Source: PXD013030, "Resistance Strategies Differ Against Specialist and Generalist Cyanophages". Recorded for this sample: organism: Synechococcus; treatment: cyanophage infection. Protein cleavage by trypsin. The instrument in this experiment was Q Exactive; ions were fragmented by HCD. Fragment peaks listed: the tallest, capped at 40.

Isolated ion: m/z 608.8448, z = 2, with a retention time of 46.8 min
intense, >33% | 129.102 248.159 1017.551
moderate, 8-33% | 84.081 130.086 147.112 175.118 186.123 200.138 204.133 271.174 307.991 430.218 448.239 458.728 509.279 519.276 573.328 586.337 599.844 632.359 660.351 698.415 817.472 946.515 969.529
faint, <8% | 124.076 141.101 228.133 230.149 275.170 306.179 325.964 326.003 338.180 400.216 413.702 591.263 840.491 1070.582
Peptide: AKAEK(cam)IAAETK
Certainty: 90%
Could also be: none in contention
Error: -6.0 ppm | Intensity explained: 73% | Bond coverage: 10 of 10 | Neutral mass: 1215.675 Da
Peak annotations:
84.08 → Imm-K-NH3
129.10 → y1-H2O
130.09 → y1-NH3
147.11 → y1
200.14 → b2
230.15 → y2-H2O
248.16 → y2
271.17 → b3
400.22 → b4
448.24 → y4
509.28 → y9^2+
519.28 → y5
573.33 → y10^2+
599.84 → parent-H2O^2+
632.36 → y6
698.42 → b6
817.47 → y7
840.49 → b8
946.52 → y8
969.53 → b9
1017.55 → y9
1070.58 → b10